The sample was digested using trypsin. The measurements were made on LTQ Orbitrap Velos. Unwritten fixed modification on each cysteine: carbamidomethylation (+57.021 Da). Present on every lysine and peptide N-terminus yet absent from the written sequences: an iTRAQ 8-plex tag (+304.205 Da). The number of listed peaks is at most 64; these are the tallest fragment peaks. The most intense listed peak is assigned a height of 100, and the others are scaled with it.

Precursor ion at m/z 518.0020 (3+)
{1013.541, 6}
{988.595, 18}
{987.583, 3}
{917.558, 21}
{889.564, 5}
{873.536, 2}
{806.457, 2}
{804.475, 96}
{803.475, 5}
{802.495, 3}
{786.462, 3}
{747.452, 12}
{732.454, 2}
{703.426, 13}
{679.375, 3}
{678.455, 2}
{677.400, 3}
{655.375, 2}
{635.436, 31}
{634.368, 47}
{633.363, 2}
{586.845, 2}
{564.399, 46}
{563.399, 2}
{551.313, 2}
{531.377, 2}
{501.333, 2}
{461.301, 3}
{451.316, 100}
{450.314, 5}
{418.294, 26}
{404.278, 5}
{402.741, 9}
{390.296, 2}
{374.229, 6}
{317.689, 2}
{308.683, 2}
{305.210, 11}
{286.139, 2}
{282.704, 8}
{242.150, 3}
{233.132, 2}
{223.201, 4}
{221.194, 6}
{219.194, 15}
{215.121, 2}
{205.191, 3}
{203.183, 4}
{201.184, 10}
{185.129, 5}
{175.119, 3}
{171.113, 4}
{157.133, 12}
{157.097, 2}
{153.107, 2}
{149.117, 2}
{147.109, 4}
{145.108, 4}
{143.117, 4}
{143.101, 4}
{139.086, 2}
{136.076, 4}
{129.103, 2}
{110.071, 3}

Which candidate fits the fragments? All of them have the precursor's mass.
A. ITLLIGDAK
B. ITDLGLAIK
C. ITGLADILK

Option: B; peptide: ITDLGLAIK. The matched b and y ions number 2 for A, 10 for B and 5 for C.

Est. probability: 0.99
Peak identities:
451.316	y1
564.399	y2
282.704	y2++
635.436	y3
418.294	b1
634.368	b3
747.452	b4
804.475	b5
917.558	b6
988.595	b7
501.333	b2-H2O
786.462	b5-H2O
390.296	a1
889.564	a6
143.117	LG-CO internal
157.133	LA-CO internal
171.113	LG internal
185.129	LA internal
242.150	GLA internal
286.139	DLG internal
305.210	intact tag